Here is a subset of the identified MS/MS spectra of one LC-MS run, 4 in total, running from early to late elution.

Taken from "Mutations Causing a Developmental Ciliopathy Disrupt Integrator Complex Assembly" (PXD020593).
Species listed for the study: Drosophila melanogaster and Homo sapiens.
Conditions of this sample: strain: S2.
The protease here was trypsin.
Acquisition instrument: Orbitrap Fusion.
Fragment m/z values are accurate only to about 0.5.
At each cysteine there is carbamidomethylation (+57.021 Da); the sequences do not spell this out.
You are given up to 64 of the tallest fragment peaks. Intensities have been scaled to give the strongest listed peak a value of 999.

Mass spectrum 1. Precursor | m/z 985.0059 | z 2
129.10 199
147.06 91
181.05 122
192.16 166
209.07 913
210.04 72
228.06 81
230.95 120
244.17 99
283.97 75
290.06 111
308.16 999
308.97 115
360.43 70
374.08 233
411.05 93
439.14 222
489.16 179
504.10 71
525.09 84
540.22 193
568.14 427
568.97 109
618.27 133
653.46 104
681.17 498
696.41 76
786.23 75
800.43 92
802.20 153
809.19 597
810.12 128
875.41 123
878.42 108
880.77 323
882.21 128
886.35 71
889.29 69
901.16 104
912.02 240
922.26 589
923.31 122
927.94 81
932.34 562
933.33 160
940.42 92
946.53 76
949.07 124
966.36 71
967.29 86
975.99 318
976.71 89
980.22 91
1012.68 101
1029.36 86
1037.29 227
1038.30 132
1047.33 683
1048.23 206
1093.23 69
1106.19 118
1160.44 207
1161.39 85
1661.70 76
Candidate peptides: {"AHVMEIQLN(deam)GGSIEDKVK": "98%"}
Mass error: -0.7 ppm; Bond coverage: 13 of 17; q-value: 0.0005; Order not shown by the fragments: A1-H2, G11-I13, K16-V17
Peaks accounted for: y1 = 147.06, a2 = 181.05, b2 = 209.07, y2-H2O = 228.06, b3-H2O = 290.06, b3 = 308.16, y3 = 374.08, a4 = 411.05, b4 = 439.14, y4 = 489.16, a5 = 540.22, b5 = 568.14, b5 isotope = 568.97, y5 = 618.27, b6 = 681.17, y7-H2O = 800.43, b7 = 809.19, b7 isotope = 810.12, y8 = 875.41, y16++ = 880.77, b17++ = 912.02, b8 = 922.26, b8 isotope = 923.31, y9 = 932.34, y9 isotope = 933.33, y17-H2O++ = 940.42, prec-H2O++ = 975.99, y10-H2O = 1029.36, b9 = 1037.29, b9 isotope = 1038.30, y10 = 1047.33, y10 isotope = 1048.23, y11 = 1160.44, y11 isotope = 1161.39, y15 = 1661.70

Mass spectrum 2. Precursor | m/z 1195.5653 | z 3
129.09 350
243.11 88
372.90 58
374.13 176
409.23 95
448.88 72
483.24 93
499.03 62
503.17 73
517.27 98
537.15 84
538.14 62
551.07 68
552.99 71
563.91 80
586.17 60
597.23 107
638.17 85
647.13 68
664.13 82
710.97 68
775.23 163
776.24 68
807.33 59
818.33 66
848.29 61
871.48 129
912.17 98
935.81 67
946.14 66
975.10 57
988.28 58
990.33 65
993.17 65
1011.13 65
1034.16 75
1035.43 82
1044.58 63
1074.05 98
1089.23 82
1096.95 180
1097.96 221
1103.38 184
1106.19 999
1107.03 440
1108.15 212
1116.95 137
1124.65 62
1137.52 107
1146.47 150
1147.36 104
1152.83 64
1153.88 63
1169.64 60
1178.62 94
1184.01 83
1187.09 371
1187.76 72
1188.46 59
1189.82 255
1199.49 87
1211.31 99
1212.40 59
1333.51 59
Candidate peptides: {"KNEELSFYSLPEFEEWKNDTANHHTYNIK selected as M+1": "90%"}
Bond coverage: 11 of 28; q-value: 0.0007; From protein: DNA topoisomerase 2 (Top2, P15348); Order not shown by the fragments: K1-N2, E3-F7, Y8-L10, P11-E12, F13-E14, W16-N22, N27-K29
Peaks accounted for: y1-H2O = 129.09, b2 = 243.11, y3 = 374.13, b4-H2O = 483.24, y4 = 537.15, a5 = 586.17, b5-NH3 or b10-H2O++ = 597.23, y5 = 638.17, y6 = 775.23, y6 isotope = 776.24, b7 = 848.29, y14++ = 871.48, y7 = 912.17, y15++ = 935.81, y17++ = 1074.05, b28+++ or y28-H2O+++ = 1146.47, y19++ = 1187.09, b10 = 1211.31, b10 isotope = 1212.40

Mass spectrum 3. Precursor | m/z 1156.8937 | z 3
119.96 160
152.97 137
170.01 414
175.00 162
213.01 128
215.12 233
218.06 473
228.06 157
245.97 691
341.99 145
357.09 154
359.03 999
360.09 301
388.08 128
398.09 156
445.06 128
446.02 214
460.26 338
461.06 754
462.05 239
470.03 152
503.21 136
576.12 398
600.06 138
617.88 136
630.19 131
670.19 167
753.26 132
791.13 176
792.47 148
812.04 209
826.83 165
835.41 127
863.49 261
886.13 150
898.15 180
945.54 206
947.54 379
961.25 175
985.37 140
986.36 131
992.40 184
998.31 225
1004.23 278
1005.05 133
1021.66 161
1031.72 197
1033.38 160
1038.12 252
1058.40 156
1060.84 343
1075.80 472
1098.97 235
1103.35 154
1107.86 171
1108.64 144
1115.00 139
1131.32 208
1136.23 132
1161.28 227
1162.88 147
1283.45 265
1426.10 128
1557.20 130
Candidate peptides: {"NMITGTSQADCAVLIVAAGTGEFEAGISKN(deam)GQTR": "85%"}
Mass error: -2.0 ppm; Bond coverage: 14 of 33; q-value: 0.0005; Order not shown by the fragments: N1-M2, G5-T6, S7-V13, G19-A25, G26-I27, S28-K29, G31-T33
Peaks accounted for: imm(F) = 119.96, y1 = 175.00, a2 = 218.06, b2 = 245.97, b3-NH3 = 341.99, b3 = 359.03, b3 isotope = 360.09, b4 = 460.26, y4 = 461.06, y4 isotope = 462.05, y5 = 576.12, b6-H2O = 600.06, y7 = 791.13, y16++ = 826.83, y18++ = 898.15, y19++ = 947.54, y9 = 961.25, y20++ = 1004.23, y21++ = 1060.84, b11-H2O or y11 = 1161.28, b26++ or y25++ = 1283.45, y28++ = 1426.10

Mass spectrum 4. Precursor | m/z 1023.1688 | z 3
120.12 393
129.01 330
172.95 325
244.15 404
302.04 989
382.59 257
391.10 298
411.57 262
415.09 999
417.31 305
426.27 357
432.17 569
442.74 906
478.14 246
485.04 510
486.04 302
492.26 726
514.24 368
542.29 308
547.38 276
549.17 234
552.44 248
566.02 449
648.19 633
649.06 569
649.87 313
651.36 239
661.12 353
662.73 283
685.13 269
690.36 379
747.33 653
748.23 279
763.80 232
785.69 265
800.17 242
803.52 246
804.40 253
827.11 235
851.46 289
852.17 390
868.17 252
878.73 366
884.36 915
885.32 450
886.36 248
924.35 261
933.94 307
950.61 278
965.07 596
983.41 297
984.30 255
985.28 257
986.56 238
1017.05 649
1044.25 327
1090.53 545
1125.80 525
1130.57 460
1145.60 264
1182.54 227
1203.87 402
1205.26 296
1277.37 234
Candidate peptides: {"DGEIVFGVAHIYASFNDTFVHVTDLSGR selected as M+1": "85%"}
Bond coverage: 15 of 27; From protein: Small ribosomal subunit protein uS11A (RpS14a, C0HKA0); Order not shown by the fragments: D1-G2, G7-V8, A9-I11, A13-T18, L25-R28
Peaks accounted for: imm(F) = 120.12, b2 = 172.95, b3 = 302.04, b4 = 415.09, y4 = 432.17, y8++ = 442.74, y9++ = 492.26, b5 = 514.24, y5 = 547.38, y6 = 648.19, b12++ = 651.36, b6 = 661.12, y7 = 747.33, y7 isotope = 748.23, y8 = 884.36, y8 isotope = 885.32, y17++ = 965.07, y9 = 983.41, prec-H2O+++ = 1017.05, y20++ = 1125.80, y10 = 1130.57, y22++ = 1203.87, y23++ = 1277.37